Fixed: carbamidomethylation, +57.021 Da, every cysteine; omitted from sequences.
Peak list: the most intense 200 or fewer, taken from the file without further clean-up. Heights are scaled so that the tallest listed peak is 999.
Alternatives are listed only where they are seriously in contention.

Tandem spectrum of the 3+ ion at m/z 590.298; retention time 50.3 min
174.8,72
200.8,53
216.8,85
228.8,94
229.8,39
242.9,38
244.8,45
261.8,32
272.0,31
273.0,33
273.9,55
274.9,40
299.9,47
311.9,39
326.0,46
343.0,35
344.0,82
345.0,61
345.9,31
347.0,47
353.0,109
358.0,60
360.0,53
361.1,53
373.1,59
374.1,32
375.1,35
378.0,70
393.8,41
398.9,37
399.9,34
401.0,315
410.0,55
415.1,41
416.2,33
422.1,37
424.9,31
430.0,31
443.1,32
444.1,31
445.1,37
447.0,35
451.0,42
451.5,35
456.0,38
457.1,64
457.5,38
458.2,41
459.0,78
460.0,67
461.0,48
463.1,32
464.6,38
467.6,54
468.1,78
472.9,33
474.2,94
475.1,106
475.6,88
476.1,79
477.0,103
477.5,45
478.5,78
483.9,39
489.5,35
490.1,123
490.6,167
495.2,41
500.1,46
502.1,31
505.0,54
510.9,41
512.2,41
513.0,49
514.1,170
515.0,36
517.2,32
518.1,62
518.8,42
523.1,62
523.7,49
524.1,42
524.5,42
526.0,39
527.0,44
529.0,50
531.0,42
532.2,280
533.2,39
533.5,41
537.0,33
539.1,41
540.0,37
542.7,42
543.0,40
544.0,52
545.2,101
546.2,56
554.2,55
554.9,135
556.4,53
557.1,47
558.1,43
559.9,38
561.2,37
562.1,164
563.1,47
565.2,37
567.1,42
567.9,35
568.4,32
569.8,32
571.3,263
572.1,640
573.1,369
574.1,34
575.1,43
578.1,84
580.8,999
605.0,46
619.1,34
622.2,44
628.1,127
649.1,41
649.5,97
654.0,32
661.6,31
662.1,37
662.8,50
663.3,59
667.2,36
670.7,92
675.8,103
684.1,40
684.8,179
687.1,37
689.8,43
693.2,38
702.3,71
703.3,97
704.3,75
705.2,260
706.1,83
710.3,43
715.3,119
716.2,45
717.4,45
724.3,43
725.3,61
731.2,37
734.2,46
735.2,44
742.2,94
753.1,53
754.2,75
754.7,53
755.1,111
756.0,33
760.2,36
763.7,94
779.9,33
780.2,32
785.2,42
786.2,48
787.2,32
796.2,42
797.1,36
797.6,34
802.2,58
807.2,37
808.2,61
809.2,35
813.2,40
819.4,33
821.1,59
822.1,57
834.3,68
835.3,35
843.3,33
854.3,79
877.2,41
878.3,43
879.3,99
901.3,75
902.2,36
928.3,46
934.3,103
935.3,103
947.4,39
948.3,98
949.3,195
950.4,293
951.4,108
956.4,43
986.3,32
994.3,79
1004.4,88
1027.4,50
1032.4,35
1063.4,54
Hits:
1. LECGHVFLAGNGLPER	95%
Elemental formula: C77H121N23O23S
Neutral mass: 1767.872 Da
Stretches of unproven order: L1-E2, C3-F7, G10-N11, P14-R16
Fragment annotation: 401.0 [y3 +PER], 571.3 [y5 +GL], 742.2 [y7 +GN], 813.2 [y8 +A], 763.7 [y14^2], 242.9 [b2 +LE], 843.3 [b7], 956.4 [b8 +L], 1027.4 [b9 +A], 628.1 [b12^2 +GNG], 684.8 [b13^2 +L], 675.8 [b13-18^2], 514.1 [y4 or b9^2]

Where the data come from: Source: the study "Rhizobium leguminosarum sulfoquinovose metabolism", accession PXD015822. The sample originates from Rhizobium cf. leguminosarum. Recorded for this sample: material: whole cell lysate; treatment: sulfoquinovose. The peptides come from proteins digested with trypsin. Which instrument and fragmentation? LTQ Orbitrap Elite and CID. Fragment tolerance: 0.5 m/z.